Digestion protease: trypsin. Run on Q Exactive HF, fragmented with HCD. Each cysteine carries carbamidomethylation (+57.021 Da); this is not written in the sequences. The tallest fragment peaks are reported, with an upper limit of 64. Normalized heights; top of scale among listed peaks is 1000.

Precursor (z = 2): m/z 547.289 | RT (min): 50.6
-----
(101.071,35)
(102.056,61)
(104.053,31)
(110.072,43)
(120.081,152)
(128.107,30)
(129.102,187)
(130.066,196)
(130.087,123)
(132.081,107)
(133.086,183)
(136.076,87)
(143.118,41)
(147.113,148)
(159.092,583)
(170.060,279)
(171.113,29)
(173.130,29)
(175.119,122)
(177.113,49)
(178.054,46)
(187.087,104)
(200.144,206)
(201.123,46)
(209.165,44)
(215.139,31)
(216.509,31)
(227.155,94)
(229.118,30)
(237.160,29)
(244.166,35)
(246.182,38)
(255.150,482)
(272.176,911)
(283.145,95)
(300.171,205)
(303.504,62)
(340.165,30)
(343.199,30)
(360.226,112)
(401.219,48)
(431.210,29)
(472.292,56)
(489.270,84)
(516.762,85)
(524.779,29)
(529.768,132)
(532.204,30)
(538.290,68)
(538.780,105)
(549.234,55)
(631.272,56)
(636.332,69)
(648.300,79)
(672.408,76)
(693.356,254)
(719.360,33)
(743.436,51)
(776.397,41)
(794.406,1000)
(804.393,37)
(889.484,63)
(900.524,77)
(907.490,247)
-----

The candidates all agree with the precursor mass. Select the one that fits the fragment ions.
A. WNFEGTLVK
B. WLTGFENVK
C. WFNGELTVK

B.

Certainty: 0.99
Fragment assignments:
794.41	y7
272.18	a2
159.09	W immonium
693.36	y6
907.49	y8
300.17	b2
129.10	y1-H2O
120.08	F immonium
147.11	y1
130.09	y1-NH3
360.23	y3
538.78	p-NH3^2
489.27	y4
636.33	y5
889.48	y8-H2O
102.06	E immonium
401.22	b3
776.40	y7-H2O
246.18	y2
215.14	int. LT
343.20	y3-NH3